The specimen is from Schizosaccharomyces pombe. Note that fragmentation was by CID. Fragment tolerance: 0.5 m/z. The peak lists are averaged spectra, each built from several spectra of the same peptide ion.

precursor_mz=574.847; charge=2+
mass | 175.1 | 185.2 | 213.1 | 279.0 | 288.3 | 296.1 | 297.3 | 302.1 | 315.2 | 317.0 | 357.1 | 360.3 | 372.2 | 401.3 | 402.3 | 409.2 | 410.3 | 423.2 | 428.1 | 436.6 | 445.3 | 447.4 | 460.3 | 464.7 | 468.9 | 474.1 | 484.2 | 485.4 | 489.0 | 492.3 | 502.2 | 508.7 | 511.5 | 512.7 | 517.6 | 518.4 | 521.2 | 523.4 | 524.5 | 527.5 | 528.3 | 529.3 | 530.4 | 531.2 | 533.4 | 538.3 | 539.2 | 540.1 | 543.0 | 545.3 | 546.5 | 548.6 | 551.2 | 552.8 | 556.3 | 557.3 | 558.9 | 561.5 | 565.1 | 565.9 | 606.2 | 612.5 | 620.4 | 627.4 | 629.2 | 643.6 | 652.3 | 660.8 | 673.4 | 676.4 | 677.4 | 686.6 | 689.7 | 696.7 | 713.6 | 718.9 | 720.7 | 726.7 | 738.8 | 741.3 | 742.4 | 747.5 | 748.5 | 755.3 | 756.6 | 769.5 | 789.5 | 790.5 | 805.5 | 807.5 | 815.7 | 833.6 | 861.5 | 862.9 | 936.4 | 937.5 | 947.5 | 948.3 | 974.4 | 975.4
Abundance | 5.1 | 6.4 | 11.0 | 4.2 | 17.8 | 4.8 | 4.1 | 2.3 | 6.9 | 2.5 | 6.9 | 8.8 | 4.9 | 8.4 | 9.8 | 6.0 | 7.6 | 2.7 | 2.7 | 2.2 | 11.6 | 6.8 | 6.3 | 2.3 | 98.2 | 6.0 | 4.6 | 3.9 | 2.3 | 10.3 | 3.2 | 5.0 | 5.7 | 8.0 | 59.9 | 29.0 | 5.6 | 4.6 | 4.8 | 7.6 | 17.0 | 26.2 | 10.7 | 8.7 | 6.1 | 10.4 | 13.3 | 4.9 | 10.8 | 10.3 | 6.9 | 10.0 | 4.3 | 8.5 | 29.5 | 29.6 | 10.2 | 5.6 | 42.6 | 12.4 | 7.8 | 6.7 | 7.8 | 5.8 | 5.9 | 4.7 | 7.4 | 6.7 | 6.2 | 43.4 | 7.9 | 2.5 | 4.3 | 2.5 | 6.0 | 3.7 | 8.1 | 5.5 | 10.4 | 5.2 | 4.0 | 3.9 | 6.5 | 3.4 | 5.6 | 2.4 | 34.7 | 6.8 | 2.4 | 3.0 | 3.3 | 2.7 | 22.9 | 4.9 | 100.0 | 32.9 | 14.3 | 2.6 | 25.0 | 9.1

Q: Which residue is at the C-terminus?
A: Arginine, R.

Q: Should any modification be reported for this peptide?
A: Yes, this peptide has oxidation on M5.

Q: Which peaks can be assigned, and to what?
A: 175.1 = y1 +R | 288.3 = y2 +I | 401.3 = y3 +L | 529.3 = y4 +Q | 676.4 = y5 +M[+15.9949] | 789.5 = y6 +L | 936.4 = y7 +F | 468.9 = y7^2 | 213.1 = b2 +IV | 360.3 = b3 +F | 620.4 = b5 +LM[+15.9949] | 748.5 = b6 +Q | 861.5 = b7 +L | 185.2 = a2 | 445.3 = a4 | 530.4 = y4 isotope | 677.4 = y5 isotope | 790.5 = y6 isotope | 937.5 = y7 isotope

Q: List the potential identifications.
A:
1) IVFLM[+15.9949]QLIR [99%]

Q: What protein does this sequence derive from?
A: Uncharacterized protein tam5 (tam5, G2TRM7), residues 138 to 146.

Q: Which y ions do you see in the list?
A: y1, y2, y3, y4, y5, y6 and y7.

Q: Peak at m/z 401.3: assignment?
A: What appears at m/z 401.3 is y3, namely the last 3 residues (LIR), charge 1+.